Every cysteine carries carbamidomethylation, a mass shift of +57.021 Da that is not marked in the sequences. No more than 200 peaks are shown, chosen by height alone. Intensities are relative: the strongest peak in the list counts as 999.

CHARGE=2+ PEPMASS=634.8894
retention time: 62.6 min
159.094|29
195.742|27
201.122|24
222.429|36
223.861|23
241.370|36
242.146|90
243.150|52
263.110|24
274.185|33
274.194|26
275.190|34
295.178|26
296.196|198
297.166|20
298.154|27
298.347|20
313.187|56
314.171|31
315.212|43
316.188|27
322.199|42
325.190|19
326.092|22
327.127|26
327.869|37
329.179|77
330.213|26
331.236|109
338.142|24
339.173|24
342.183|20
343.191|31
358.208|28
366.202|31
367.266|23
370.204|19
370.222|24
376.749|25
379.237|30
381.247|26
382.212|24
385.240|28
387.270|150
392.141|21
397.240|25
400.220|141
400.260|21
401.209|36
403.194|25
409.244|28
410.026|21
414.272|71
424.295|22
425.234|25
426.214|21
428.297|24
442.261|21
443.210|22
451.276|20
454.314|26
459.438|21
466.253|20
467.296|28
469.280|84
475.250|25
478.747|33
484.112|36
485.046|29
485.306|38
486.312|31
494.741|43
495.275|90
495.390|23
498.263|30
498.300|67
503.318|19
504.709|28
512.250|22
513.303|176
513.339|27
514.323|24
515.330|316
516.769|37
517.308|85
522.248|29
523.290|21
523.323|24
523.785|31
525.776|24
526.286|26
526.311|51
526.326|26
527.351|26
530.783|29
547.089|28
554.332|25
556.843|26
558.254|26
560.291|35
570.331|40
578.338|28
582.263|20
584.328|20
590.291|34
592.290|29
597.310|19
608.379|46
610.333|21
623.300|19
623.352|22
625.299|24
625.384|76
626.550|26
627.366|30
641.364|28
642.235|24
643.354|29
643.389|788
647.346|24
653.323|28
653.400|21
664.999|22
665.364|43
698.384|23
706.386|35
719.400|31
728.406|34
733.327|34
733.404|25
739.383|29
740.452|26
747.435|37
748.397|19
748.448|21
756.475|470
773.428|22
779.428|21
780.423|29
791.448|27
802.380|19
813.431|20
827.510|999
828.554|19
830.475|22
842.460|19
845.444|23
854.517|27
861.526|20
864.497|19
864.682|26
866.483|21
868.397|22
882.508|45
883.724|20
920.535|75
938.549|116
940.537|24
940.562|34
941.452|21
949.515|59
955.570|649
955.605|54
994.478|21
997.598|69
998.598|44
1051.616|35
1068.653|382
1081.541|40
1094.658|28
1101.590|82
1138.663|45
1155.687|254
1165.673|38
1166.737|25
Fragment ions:
274.185: y2
387.270: y3
515.330: y4
643.389: y5
322.199: y5 2+
756.475: y6
827.510: y7
955.570: y8
1068.653: y9
1155.687: y10
201.122: b2
513.303: b5
882.508: b8
1094.658: b10
498.300: y4-NH3
938.549: y8-NH3
1051.616: y9-NH3
526.311: y9-NH3 2+
1138.663: y10-NH3
296.196: b3-H2O
608.379: b6-H2O
864.497: b8-H2O
485.306: a5
313.187: LQA internal
400.220: SLQA internal
469.280: QQLV internal
Match: ISLQAIQQLVR
Confidence in the match: 99%
Monoisotopic mass: 1267.7612 Da; Error: +2.4 ppm; Share of listed intensity explained: 53%; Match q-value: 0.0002; Protein: Nuclear pore complex protein Nup155 (NUP155, O75694); Position in protein: 776-786; Neutral mass: 1267.764 Da; Stretches of unproven order: none

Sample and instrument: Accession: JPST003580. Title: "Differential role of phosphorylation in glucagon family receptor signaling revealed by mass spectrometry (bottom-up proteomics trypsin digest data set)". The material is from Homo sapiens. Recorded for this sample: strain: FreeStyle 293-F; material: cells; treatment: biotinylated GCGR antagonist; dose: 1 µM; time: 10 min. The proteins underwent trypsin digestion.